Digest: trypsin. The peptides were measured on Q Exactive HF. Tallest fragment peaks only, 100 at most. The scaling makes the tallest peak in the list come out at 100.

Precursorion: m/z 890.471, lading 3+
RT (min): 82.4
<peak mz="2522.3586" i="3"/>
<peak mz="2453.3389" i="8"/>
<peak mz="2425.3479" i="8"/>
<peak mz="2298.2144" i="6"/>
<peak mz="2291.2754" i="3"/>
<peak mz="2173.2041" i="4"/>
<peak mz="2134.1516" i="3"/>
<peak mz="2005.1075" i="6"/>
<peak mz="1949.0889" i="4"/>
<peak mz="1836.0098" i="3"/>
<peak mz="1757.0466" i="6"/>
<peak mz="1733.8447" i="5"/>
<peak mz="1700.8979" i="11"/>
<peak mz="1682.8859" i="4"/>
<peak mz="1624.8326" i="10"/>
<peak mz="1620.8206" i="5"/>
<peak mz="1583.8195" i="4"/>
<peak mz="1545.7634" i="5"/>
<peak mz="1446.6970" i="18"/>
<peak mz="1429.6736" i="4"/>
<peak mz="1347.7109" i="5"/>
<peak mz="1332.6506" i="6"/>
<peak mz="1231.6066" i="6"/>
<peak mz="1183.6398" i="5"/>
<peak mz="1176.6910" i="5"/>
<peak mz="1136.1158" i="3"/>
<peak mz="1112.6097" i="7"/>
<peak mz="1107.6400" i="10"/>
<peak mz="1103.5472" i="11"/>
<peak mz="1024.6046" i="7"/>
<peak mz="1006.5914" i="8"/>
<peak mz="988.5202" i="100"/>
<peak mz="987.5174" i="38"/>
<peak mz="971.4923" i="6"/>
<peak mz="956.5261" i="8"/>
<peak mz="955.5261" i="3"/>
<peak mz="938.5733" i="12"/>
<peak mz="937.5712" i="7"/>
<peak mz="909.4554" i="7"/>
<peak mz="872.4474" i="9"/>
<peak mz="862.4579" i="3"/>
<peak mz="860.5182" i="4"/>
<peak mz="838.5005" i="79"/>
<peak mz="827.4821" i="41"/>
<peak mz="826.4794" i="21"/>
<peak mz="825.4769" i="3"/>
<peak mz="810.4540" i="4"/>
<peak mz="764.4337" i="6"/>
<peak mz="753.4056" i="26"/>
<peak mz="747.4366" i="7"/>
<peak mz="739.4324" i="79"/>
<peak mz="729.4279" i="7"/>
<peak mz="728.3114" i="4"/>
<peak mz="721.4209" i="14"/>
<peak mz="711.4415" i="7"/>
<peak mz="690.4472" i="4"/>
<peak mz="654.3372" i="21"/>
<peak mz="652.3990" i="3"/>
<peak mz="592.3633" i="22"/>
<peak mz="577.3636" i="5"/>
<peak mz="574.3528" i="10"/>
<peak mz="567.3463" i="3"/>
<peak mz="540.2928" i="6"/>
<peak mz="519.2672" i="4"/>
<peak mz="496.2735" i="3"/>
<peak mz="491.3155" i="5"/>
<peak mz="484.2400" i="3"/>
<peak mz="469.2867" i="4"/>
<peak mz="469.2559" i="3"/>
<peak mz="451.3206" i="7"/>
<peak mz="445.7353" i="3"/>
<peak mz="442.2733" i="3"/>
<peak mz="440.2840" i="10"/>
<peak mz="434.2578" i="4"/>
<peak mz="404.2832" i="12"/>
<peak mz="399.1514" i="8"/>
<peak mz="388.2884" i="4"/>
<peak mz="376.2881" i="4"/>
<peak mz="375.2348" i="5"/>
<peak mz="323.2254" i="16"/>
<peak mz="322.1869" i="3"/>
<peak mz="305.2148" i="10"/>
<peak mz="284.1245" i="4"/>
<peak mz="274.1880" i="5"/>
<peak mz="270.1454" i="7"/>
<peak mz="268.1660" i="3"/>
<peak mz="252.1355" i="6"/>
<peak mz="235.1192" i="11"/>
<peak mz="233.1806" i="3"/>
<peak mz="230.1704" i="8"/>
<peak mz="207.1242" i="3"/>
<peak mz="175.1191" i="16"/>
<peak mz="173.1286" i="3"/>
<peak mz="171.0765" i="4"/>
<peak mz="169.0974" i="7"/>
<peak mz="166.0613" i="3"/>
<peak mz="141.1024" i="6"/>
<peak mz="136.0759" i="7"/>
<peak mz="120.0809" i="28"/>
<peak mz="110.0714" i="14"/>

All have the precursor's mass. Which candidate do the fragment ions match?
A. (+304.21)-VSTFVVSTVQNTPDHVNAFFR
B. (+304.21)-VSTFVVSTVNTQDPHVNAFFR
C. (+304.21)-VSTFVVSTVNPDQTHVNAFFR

B. The matched b and y ions number 14 for A, 16 for B and 14 for C.

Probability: 99%
Fragment annotation: y1 +R 175.12, y2 +F 322.19, y3 +F 469.26, y4 +A 540.29, y5 +N 654.34, y6 +V 753.41, y7(2+) +H 445.74, y8 +P 987.52, b1 +(+304.21)-V 404.28, b2 +S 491.32, b3 +T 592.36, b4 +F 739.43, b5 +V 838.50, b6 +V 937.57, b7 +S 1024.60, b13 1682.89, b3-18 574.35, b4-18 721.42, b7-18 1006.59, b8-18 1107.64, a1 376.29, a4 711.44, internal PH-28 207.12, internal PH 235.12, internal PHVNA 519.27, imm H 110.07, imm F 120.08, intact tag 305.21